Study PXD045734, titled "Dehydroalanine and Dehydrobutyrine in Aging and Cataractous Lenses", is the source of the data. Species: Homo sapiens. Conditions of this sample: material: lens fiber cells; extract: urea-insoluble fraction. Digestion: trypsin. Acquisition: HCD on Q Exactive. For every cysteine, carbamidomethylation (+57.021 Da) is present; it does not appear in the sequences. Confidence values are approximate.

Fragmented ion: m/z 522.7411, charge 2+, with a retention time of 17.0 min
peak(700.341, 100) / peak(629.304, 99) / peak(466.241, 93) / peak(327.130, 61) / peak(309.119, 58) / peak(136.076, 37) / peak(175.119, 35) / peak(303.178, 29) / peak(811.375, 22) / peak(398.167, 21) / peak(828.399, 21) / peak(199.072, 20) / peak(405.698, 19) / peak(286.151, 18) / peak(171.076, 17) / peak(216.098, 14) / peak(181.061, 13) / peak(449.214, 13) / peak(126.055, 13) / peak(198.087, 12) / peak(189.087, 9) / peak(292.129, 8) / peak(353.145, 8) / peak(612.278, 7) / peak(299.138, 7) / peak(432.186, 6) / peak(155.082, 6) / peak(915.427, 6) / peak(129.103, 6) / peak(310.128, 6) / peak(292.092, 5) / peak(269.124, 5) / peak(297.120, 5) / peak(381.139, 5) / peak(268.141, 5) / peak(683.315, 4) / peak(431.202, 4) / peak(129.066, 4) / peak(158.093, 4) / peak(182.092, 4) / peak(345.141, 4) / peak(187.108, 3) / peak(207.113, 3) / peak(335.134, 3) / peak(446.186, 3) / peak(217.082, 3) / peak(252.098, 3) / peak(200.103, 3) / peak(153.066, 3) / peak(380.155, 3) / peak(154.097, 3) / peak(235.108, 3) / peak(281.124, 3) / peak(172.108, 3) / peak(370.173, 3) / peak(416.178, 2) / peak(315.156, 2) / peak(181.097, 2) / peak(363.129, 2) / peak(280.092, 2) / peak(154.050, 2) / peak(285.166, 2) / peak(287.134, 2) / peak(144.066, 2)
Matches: {"ESQAYYQR": "99%"}
Calculated monoisotopic mass: 1043.4672 Da | Precursor mass error: +0.4 ppm | Intensity explained: 75% | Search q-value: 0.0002 | Protein match: Major prion protein (PRNP, P04156) | Position in protein: 221-228 | Stretches of unproven order: none
Fragment ions: 136.076 is immonium Y; 158.093 is y1-NH3; 172.108 is int. QA-CO; 175.119 is y1; 189.087 is a2; 198.087 is int. SQ-H2O; 199.072 is b2-H2O; 200.103 is int. QA; 207.113 is int. AY-CO; 216.098 is int. SQ; 217.082 is b2; 235.108 is int. AY; 269.124 is int. SQA-H2O; 285.166 is y2-H2O; 286.151 is y2-NH3; 287.134 is int. SQA; 292.129 is int. YQ; 303.178 is y2; 315.156 is y4²⁺; 327.130 is b3-H2O; 345.141 is b3; 398.167 is b4-H2O; 416.178 is b4; 449.214 is y3-NH3; 466.241 is y3; 612.278 is y4-NH3; 629.304 is y4; 683.315 is y5-NH3; 700.341 is y5; 811.375 is y6-NH3; 828.399 is y6; 915.427 is y7